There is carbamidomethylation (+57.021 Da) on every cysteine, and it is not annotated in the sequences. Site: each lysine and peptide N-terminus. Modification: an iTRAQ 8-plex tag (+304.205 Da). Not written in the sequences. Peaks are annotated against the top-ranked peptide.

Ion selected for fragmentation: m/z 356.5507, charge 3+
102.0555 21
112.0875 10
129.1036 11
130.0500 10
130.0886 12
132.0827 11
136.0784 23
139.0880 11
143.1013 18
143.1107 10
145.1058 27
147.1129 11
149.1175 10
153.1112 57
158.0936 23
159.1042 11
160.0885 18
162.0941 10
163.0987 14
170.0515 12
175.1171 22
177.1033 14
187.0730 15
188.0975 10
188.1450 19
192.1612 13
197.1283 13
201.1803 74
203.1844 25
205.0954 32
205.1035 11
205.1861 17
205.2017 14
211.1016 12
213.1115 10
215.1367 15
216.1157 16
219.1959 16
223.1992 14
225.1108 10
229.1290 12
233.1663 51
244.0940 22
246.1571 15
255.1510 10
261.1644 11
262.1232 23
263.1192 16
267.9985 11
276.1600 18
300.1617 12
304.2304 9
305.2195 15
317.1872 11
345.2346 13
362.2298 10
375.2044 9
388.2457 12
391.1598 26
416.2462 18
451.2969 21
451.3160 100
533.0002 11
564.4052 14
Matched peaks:
* 175.1171 = y1 +R
* 246.1571 = y2 +A
* 317.1872 = y3 +A
* 158.0936 = y1-NH3
* 229.1290 = y2-NH3
* 300.1617 = y3-NH3
* 112.0875 = imm R-NH3
* 136.0784 = imm Y
Plausible peptides:
  VALYAAR | good
Molecular formula: C42[13C]7H82N13[15N]O12 | Error: -13.0 ppm | Explained intensity: 11% | Backbone bonds with an ion: 3 of 6 | Residues whose order the peaks leave open: V1-Y4

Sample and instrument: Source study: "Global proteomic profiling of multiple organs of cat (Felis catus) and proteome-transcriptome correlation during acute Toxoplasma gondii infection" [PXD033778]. Origin (species): Felis catus. Experimental condition: time: 7 days post-infection. Protein cleavage by trypsin. Measured on TripleTOF 5600.